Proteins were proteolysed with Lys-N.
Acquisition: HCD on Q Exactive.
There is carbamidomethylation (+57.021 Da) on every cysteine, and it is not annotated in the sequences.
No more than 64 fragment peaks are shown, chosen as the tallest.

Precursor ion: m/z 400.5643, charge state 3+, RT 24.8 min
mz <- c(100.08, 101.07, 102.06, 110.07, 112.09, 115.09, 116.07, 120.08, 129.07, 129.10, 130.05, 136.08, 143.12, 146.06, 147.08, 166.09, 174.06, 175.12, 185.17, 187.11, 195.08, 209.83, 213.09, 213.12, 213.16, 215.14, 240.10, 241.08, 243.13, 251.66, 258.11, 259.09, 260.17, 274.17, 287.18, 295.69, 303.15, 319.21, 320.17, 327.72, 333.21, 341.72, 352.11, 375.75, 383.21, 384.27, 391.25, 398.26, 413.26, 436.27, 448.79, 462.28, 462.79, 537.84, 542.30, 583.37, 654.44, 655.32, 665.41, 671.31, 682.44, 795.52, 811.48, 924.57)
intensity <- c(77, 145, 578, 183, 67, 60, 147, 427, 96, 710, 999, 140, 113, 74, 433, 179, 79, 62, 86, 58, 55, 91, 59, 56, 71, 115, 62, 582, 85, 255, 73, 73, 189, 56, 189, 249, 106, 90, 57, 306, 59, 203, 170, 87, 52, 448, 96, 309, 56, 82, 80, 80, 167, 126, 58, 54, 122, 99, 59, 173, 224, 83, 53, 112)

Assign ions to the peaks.
147.08 (y1 +Q), 413.26 (b3 +KQR), 583.37 (b5 +IG), 682.44 (b6 +V), 341.72 (b6^2+), 795.52 (b7 +L), 398.26 (b7^2+), 924.57 (b8 +E), 462.79 (b8^2+), 129.07 (y1-H2O), 130.05 (y1-NH3), 258.11 (y2-H2O), 259.09 (y2-NH3), 665.41 (b6-NH3), 333.21 (b6-NH3^2+), 654.44 (a6), 101.07 (Q immonium), 102.06 (E immonium), 112.09 (R-NH3 immonium)

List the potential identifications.
KQRIGVLEEQ
Certainty: high